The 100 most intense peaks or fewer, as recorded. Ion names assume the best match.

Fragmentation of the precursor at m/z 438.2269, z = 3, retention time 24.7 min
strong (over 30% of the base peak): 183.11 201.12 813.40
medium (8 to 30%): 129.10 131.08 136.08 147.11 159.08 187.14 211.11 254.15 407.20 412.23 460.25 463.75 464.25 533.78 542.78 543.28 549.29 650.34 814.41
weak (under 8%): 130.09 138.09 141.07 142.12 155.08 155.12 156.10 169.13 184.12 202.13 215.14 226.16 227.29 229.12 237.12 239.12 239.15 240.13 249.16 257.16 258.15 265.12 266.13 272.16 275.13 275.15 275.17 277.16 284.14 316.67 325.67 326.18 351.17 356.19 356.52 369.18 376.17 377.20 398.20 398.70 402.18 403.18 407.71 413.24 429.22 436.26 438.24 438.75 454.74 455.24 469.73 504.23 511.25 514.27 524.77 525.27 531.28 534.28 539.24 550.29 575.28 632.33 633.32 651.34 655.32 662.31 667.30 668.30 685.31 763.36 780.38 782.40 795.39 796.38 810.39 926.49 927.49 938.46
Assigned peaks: 201.12 is a2, 813.40 is y6, 407.20 is y6(2+), 650.34 is y5, 136.08 is Imm-Y, 463.75 is y7(2+), 412.23 is y3, 542.78 is y9(2+), 187.14 is TI-CO internal, 254.15 is GTI-H2O internal, 533.78 is y9-H2O(2+), 131.08 is GT-CO internal, 549.29 is y4, 211.11 is b2-H2O, 814.41 is y6 isotope, 543.28 is y9(2+) isotope, 129.10 is y1-H2O, 147.11 is y1, 464.25 is y7(2+) isotope, 159.08 is GT internal, 258.15 is a3, 249.16 is IY-CO internal, 651.34 is y5 isotope, 534.28 is y9-H2O(2+) isotope, 138.09 is y2(2+), 926.49 is y7, 407.71 is y6(2+) isotope, 266.13 is HQ internal, 275.17 is y2, 215.14 is TI internal, 795.39 is y6-H2O, 514.27 is y8(2+), 130.09 is y1-NH3, 275.13 is HH internal, 257.16 is y2-H2O, 325.67 is y5(2+), 539.24 is YTHH internal, 141.07 is GT-H2O internal, 369.18 is b4-H2O, 275.15 is y4(2+), 398.20 is y6-H2O(2+), 454.74 is y7-H2O(2+), 796.38 is y6-NH3, 272.16 is GTI internal, 229.12 is b2, 237.12 is YT-CO internal, 376.17 is THH internal, 202.13 is a2 isotope, 413.24 is y3 isotope, 927.49 is y7 isotope, 265.12 is YT internal, 277.16 is IY internal, 550.29 is y4 isotope, 632.33 is y5-H2O, 455.24 is y7-H2O(2+) isotope, 633.32 is y5-NH3, 402.18 is YTH internal, 504.23 is THHQ internal, 326.18 is y5(2+) isotope, 531.28 is y4-H2O, 239.12 is TH internal, 316.67 is y5-H2O(2+), 403.18 is HHQ internal
Candidates:
1. EVGTIYTHHQK (confidence 99%)
Formula: C58H89N17O18
Calculated mass: 1311.6571 Da
Backbone bonds with an ion: 9 of 10
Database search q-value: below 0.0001
Order not fixed by the main ion series: E1-V2

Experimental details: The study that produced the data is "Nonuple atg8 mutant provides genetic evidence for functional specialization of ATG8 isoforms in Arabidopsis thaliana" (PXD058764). Organism of origin: Arabidopsis thaliana. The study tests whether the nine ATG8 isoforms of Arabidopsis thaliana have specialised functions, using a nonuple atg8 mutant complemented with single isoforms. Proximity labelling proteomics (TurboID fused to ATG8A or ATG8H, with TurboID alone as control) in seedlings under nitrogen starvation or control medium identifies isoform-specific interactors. Recorded for this sample: strain: Col-0; material: seedlings, 7-day-old; extract: streptavidin pull-down of biotinylated proteins, on-bead trypsin digest. The protein sample was treated with trypsin for digestion. Spectra were recorded on Orbitrap Exploris 480 using HCD fragmentation.